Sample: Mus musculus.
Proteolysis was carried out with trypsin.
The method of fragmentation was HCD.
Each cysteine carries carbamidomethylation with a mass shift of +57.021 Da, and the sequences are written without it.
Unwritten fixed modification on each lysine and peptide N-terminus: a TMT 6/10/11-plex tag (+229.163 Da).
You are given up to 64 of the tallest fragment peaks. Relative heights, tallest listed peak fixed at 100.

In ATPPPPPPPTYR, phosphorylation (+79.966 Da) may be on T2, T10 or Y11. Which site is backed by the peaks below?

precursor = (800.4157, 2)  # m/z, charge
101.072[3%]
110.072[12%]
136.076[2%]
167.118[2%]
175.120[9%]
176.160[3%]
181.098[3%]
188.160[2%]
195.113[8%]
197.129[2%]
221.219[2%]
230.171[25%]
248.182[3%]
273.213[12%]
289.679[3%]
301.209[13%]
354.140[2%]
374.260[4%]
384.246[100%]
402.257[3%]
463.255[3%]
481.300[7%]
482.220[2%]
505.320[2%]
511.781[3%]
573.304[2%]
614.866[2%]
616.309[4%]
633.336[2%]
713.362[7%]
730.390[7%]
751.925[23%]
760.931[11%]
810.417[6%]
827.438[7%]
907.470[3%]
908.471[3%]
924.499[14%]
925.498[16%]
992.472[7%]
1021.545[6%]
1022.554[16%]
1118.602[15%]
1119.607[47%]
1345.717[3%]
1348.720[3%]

With the modification at T2, the peptide reads AT[Phospho]PPPPPPPTYR. The evidence from y(6) at 730.390, y(8) at 924.499 and y(10) at 1118.602 fits T2 and not T10. Ion evidence (y(6) at 730.390, y(8) at 924.499 and y(10) at 1118.602) fits T2, not Y11.

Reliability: 99%
Fragment assignments: [(136.076, "imm. Y"), (167.118, "internal PP-CO"), (175.120, "y(1)"), (195.113, "internal PP"), (230.171, "cleaved tag"), (273.213, "a(1)"), (301.209, "b(1)"), (384.246, "b(2)-H3PO4"), (481.300, "b(3)-H3PO4"), (482.220, "b(2)"), (616.309, "y(5)-NH3"), (633.336, "y(5)"), (713.362, "y(6)-NH3"), (730.390, "y(6)"), (810.417, "y(7)-NH3"), (827.438, "y(7)"), (907.470, "y(8)-NH3"), (908.471, "y(8)-NH3 isotope"), (924.499, "y(8)"), (925.498, "y(8) isotope"), (1021.545, "y(9)"), (1118.602, "y(10)")]